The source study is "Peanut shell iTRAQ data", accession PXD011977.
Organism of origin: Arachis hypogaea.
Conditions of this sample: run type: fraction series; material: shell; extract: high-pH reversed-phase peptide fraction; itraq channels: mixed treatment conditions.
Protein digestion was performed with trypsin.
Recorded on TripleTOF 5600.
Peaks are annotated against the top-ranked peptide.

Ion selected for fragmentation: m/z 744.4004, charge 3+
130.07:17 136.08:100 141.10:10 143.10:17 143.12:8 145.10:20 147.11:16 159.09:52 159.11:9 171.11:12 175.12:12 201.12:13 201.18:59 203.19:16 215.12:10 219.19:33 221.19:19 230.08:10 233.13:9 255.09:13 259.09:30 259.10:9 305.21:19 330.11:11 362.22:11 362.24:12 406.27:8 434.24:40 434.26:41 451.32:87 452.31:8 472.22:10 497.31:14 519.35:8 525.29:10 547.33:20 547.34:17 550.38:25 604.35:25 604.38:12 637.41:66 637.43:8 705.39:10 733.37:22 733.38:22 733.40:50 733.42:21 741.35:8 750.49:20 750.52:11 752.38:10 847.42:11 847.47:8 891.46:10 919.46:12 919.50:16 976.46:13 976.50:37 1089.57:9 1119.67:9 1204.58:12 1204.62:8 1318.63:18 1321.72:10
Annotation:
- 451.32: y1 +K(itraq8)
- 550.38: y2 +V
- 637.41: y3 +S
- 750.49: y4 +L
- 434.26: b1 +(itraq8)-E
- 547.34: b2 +L
- 604.35: b3 +G
- 733.40: b4 +E
- 919.50: b5 +W
- 976.50: b6 +G
- 1089.57: b7 +L
- 1204.62: b8 +D
- 1318.63: b9 +N
- 406.27: a1
- 519.35: a2
- 171.11: internal LG
- 201.12: internal LS
- 230.08: internal DN
- 472.22: internal WGLD
- 136.08: immonium Y
- 159.09: immonium W
- 305.21: intact tag
Best hit: (itraq8)-ELGEWGLDNYLSVK(itraq8) (0.99)
Chemical formula: C88[13C]14H159N23[15N]2O30; Error: -13.5 ppm; Bond coverage: 13 of 13; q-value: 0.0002; From protein: aminobutyraldehyde dehydrogenase (Ahy_A01g001790, A0A445EPG6); Position in protein: 470-483; Species: Arachis hypogaea; Order taken from the database: none